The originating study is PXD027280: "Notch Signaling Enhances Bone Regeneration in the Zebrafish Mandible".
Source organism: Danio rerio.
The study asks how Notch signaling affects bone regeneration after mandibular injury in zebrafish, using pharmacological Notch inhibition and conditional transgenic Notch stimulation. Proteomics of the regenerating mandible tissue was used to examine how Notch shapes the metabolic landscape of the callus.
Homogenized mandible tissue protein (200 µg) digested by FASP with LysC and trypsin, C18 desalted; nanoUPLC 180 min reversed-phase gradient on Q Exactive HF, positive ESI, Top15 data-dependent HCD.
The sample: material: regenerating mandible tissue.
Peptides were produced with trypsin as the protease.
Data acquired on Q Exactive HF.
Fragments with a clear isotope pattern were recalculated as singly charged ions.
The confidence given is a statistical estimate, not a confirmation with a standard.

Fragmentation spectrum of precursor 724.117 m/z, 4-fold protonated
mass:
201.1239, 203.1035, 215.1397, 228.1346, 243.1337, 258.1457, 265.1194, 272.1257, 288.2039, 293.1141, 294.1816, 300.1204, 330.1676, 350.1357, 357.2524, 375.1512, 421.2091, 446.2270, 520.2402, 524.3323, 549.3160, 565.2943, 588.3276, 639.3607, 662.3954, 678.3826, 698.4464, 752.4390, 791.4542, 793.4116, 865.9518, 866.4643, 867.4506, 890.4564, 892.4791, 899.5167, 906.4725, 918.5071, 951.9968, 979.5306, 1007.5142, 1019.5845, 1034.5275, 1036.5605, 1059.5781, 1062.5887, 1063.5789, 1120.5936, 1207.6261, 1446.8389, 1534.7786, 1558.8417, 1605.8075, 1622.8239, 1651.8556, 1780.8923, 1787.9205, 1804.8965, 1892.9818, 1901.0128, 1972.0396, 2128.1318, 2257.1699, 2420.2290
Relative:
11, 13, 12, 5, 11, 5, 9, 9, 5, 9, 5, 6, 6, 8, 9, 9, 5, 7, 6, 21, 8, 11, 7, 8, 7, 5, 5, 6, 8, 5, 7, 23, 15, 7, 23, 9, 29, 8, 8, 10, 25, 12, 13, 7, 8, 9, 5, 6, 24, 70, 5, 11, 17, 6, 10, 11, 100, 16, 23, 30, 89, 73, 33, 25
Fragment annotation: y2 = 288.2039 | y4 = 524.3323 | y5 = 639.3607 | y6 = 752.4390 | y7 = 899.5167 | y13 = 1558.8417 | y15 2+ = 865.9518 | y16 = 1787.9205 | y17 = 1901.0128 | y18 = 1972.0396 | y20 = 2128.1318 | y21 = 2257.1699 | y22 = 2420.2290 | b2 = 203.1035 | b4 = 375.1512 | y21-NH3 2+ = 1120.5936 | b3-H2O = 300.1204 | internal GVA = 228.1346 | internal YE-CO = 265.1194 | internal DGV = 272.1257 | internal YE = 293.1141 | internal YEG = 350.1357
Suggested sequence: TTDGVYEGVAIGGDRYPGSVFIDHVLR, 0.99
PTMs: none; Elemental formula: C129H197N35O41; Theoretical neutral mass: 2892.4406 Da; Cleavages seen: 15 of 26; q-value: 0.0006; Protein: ATP-citrate synthase isoform X1 (aclya, A0AC58ILN4); Residues: 668-694; Organism: Danio rerio; Precursor neutral mass: 2892.439 Da; Order not fixed by the main ion series: D3-G4, G8-V9, G13-D14, R15-V20, H24-V25, L26-R27